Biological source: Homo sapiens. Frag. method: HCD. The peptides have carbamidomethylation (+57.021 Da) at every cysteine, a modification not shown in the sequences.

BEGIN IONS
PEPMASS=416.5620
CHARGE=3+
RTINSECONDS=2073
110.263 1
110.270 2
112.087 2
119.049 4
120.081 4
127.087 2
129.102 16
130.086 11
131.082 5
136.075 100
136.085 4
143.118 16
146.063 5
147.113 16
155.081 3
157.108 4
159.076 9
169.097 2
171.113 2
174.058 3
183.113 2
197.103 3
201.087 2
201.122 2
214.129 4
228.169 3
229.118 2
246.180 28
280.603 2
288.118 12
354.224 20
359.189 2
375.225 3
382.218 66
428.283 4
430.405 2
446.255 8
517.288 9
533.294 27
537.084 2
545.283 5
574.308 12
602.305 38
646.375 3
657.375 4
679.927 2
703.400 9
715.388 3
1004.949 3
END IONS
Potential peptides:
* RGPAYGLSAEVK | almost certain, 99%
Mods: none
Formula: C55H90N16O17
Error: -2.3 ppm
Order not shown by the fragments: R1-G2, P3-A4
Marked peaks: 112.087 imm R-NH3, 127.087 int. GP-CO, 129.102 y1-H2O, 130.086 y1-NH3, 131.082 int. SA-CO, 136.075 imm Y, 143.118 int. GL-CO, 147.113 y1, 155.081 int. GP, 159.076 int. SA, 169.097 int. PA, 171.113 int. GL, 183.113 int. LS-H2O, 197.103 b2-NH3, 201.087 int. AE, 201.122 int. LS, 214.129 b2, 228.169 y2-H2O, 229.118 int. EV, 246.180 y2, 288.118 int. SAE, 354.224 a4, 375.225 y3, 382.218 b4, 446.255 y4, 517.288 a5, 533.294 y5, 545.283 b5, 574.308 a6, 602.305 b6, 646.375 y6, 703.400 y7, 715.388 b7